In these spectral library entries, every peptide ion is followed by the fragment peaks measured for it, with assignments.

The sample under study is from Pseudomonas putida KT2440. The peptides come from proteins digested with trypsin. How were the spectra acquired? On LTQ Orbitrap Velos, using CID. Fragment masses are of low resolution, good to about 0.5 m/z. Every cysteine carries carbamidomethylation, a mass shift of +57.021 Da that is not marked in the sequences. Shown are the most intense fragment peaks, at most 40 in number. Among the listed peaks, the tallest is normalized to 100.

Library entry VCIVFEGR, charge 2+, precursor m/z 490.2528
[232.17,9] y2 or a2,
[243.14,14] b2-NH3,
[260.19,38] b2,
[261.20,5],
[282.28,11],
[361.32,7],
[373.29,31] b3,
[374.38,5] b3 M+1,
[397.34,4],
[407.34,4],
[432.45,5],
[440.88,15] y7++,
[442.17,4],
[444.34,11] a4,
[445.31,3],
[453.63,5],
[454.36,6] b4-H2O,
[455.27,6],
[458.46,5],
[459.45,3],
[460.41,3],
[462.22,5],
[508.24,40] y4,
[509.23,8] y4 M+1,
[520.33,3],
[576.59,8],
[577.25,5],
[589.30,3] y5-H2O,
[607.30,72] y5,
[608.33,19] y5 M+1,
[619.41,4] b5,
[621.63,4],
[702.39,4] y6-H2O,
[720.41,100] y6,
[721.39,28] y6 M+1,
[748.49,3] b6,
[793.39,6],
[794.47,5],
[815.40,3],
[880.42,3] y7
Confidence: very strong, 99%